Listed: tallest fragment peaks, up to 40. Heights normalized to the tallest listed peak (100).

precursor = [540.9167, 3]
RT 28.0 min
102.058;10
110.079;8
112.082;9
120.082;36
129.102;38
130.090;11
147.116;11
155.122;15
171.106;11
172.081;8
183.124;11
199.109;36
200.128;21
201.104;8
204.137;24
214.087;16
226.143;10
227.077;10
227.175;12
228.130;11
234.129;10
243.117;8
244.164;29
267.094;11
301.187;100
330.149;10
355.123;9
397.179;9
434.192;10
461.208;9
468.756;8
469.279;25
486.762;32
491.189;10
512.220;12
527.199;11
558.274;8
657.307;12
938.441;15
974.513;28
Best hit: INGEDAGSNFM(ox)PAPGK (probable)
Mods: oxidation on M11 | Chemical formula: C68H105N19O25S | Calculated mass: 1619.7250 Da | Cleavages seen: 5 of 15 | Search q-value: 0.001 | Organism: Corynebacterium glutamicum
Fragment ions: {"y3": 301.19, "y1-H2O": 129.10, "imm F": 120.08, "y5": 469.28, "y2": 204.14, "b2": 228.13, "y1": 147.12, "b4-NH3": 397.18}

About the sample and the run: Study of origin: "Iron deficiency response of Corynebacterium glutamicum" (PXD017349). Derived from Corynebacterium glutamicum ATCC 13032. Cells disrupted by bead beating; soluble proteins digested in solution with trypsin; ultrafiltered through a 10 kDa filter; nanoLC-MS/MS shotgun (DDA) and SWATH-MS on a TripleTOF 6600. The peptides result from digestion with trypsin. Run on TripleTOF 6600.